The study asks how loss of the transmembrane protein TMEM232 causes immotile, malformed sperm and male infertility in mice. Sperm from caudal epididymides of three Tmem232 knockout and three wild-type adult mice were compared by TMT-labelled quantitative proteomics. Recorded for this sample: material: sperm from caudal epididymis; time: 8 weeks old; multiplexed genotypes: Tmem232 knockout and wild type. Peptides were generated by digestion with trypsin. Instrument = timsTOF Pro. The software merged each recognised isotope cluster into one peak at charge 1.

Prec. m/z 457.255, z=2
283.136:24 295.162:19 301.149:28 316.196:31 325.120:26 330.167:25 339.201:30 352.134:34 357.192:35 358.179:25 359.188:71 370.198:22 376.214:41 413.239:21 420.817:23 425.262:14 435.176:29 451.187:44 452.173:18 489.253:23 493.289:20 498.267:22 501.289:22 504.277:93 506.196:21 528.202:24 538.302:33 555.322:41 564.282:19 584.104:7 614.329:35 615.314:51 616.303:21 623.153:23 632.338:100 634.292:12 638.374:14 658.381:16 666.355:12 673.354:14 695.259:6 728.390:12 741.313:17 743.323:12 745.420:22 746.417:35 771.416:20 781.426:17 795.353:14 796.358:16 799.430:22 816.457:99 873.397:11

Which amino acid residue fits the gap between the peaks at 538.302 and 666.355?
For a gap of 128.053, the match is glutamine (Q), with residue mass 128.059.

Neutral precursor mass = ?
With 1.00728 as the proton mass, (m/z − 1.00728) × 2 = 912.495 Da.

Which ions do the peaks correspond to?
y3 +QTK 376.214
y5 +GA 504.277
y6 +Q 632.338
y7 +L 745.420
y8 +A 816.457
b6 538.302
b7 +Q 666.355
y3-NH3 359.188
y6-H2O 614.329
y6-NH3 615.314
y7-NH3 728.390
y8-NH3 799.430
internal AQT 301.149

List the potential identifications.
{"PALQGAQTK": 0.99}

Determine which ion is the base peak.
The peak at m/z 632.338 is assigned to y6, which represents the last 6 residues (QGAQTK), charge 1+.

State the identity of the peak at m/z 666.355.
m/z 666.355 corresponds to b7, i.e. the first 7 residues (PALQGAQ), charge 1+.

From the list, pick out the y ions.
y3, y5, y6, y7 and y8.

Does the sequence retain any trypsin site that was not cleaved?
There are none.